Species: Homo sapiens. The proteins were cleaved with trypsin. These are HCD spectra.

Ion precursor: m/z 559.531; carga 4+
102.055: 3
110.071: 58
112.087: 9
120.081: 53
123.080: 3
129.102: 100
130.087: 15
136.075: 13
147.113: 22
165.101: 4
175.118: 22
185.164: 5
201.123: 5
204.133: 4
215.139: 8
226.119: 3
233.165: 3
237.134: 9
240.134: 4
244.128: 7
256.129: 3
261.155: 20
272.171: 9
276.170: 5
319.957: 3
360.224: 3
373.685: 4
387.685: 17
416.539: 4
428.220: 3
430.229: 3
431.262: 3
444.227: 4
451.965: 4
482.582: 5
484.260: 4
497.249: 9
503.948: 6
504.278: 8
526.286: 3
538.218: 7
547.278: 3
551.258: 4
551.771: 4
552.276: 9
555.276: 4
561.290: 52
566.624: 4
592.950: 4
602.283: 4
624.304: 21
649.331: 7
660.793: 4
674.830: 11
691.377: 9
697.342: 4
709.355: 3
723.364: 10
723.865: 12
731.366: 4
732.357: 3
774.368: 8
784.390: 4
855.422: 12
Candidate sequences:
1. FKM[Oxidation]DVHITPGTHASEHAVNK: 99%
Theoretical neutral mass: 2234.0902 Da
Taxon: Homo sapiens
Order not fixed by the main ion series: F1-K2, M3-D4, V5-H6, P9-G10, T11-H12, S14-H16
Peak labels:
102.055 → imm(E)
110.071 → imm(H)
120.081 → imm(F)
129.102 → y1-H2O
130.087 → y1-NH3
147.113 → y1
215.139 → int(IT)
237.134 → int(VH)
244.128 → y2-NH3
256.129 → int(TPG)
261.155 → y2
276.170 → b2
360.224 → y3
387.685 → b6++
416.539 → y12+++
428.220 → y8++
431.262 → y4
444.227 → b7++
547.278 → y10++
551.258 → int(PGTHAS)
555.276 → precursor-NH3++++
566.624 → y16+++
602.283 → b16+++
624.304 → y12++
674.830 → y13++
731.366 → y14++
774.368 → b6
784.390 → y7
855.422 → y8